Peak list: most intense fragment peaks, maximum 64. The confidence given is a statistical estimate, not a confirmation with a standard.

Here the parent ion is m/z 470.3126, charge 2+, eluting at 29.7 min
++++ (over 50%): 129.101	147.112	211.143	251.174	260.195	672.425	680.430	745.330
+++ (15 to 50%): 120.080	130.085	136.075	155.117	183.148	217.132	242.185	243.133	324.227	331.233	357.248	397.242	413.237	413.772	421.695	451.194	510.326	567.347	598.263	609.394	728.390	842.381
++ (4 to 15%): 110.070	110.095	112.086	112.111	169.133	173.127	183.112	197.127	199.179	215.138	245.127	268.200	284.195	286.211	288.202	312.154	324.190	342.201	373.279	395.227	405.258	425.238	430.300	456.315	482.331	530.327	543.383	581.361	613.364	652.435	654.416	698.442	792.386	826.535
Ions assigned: no ion series assigned
Sequences that fit: no reliable match

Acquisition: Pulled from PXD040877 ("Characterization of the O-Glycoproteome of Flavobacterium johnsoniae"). The sample was taken from Flavobacterium johnsoniae UW101. Experimental condition: strain: UW101; material: soluble fraction; extract: SDS-PAGE gel bands, trypsin digest. The enzyme used for digestion was trypsin. Source instrument: Orbitrap Fusion Lumos.